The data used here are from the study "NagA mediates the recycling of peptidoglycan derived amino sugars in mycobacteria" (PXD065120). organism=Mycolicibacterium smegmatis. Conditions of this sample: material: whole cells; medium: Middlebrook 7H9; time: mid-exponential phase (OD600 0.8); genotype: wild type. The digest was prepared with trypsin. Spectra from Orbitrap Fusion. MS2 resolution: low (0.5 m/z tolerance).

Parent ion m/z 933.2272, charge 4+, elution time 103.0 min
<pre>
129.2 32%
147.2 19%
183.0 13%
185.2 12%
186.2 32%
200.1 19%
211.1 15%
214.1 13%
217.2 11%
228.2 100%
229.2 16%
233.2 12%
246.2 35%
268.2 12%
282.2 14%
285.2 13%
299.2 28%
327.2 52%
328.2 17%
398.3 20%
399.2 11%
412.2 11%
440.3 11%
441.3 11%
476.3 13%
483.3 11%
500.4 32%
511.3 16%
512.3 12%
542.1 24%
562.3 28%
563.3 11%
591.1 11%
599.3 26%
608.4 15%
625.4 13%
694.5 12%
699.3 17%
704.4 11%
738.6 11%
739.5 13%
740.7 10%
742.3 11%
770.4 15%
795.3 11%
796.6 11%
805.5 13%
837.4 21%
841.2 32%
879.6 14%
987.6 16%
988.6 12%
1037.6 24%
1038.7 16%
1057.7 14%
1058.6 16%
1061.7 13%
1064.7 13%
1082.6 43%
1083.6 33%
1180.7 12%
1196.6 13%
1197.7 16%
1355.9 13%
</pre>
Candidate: LNVLANIVGKPYSQIFSEFEGNLNPSQAHGSGDVK
ID confidence: 0.99
Modifications: none | Chemical formula: C166H257N45O53 | Monoisotopic mass: 3728.8798 Da | Precursor error: -0.0 ppm | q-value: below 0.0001 | Protein: Multifunctional 2-oxoglutarate metabolism enzyme (kgd, A0R2B1) | Residues: 543-577
Fragment annotation: 228.2 b2+ or y2-H2O+, 327.2 b3+, 1082.6 y11+, 246.2 y2+, 1083.6 y11+ iso1, 129.2 y1-H2O+, 562.3 y6+, 299.2 a3+, 837.4 b8+, 200.1 a2+, 147.2 y1+, 699.3 y7+, 511.3 b5+, 770.4 y8+, 211.1 b2-NH3+, 608.4 b6-NH3+, 805.5 y16++, 1196.6 y12+, 625.4 b6+, 738.6 b7+, 483.3 a5+, 440.3 b4+, 563.3 y6+ iso1